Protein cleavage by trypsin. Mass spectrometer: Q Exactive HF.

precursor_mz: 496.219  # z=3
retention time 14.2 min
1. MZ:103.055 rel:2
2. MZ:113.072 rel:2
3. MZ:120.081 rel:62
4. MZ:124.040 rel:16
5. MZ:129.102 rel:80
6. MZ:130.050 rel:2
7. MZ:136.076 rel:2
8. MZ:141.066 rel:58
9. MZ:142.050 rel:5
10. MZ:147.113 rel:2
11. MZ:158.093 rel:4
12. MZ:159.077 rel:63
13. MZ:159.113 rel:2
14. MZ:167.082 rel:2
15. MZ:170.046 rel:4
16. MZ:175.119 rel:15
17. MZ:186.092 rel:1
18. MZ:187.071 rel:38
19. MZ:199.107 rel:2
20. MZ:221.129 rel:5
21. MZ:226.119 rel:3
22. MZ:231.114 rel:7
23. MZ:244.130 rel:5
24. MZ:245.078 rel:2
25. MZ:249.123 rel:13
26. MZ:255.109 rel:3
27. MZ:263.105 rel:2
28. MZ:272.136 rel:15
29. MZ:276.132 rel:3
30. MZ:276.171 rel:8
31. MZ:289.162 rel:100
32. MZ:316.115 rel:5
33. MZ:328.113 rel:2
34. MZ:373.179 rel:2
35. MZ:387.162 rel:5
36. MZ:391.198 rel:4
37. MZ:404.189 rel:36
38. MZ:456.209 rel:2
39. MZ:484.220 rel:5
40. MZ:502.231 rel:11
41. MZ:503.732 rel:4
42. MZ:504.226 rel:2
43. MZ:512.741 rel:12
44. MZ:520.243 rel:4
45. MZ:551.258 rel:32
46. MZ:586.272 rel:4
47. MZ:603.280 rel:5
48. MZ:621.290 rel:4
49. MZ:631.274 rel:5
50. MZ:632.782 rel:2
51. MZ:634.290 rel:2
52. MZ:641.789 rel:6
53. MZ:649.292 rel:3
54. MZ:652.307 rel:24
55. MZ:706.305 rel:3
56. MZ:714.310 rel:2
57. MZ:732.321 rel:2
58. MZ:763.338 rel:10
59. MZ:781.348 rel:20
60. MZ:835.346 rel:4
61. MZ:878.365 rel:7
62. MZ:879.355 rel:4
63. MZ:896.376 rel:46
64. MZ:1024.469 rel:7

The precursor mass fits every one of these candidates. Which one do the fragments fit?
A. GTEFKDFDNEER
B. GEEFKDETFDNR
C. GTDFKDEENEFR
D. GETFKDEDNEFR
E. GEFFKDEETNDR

Choice B, GEEFKDETFDNR.

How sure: confident, 99%
Interpreted peaks: imm F at 120.081, y1-NH3 at 158.093, a2 at 159.077, y1 at 175.119, b2 at 187.071, int(TF-CO) at 221.129, int(TF-H2O) at 231.114, int(KD) at 244.130, int(DE) at 245.078, int(TF) at 249.123, int(FD) at 263.105, y2-NH3 at 272.136, y4²⁺ at 276.132, int(FK) at 276.171, y2 at 289.162, b3 at 316.115, y3-NH3 at 387.162, int(FKD) at 391.198, y3 at 404.189, y8-H2O²⁺ at 503.732, y8-NH3²⁺ at 504.226, y8²⁺ at 512.741, int(EFKD) at 520.243, y4 at 551.258, y9²⁺ at 586.272, y5-H2O at 634.290, y10-H2O²⁺ at 641.789, y5 at 652.307, b6 at 706.305, y6-H2O at 763.338, y6 at 781.348, b7 at 835.346, y7-H2O at 878.365, y7-NH3 at 879.355, y7 at 896.376, y8 at 1024.469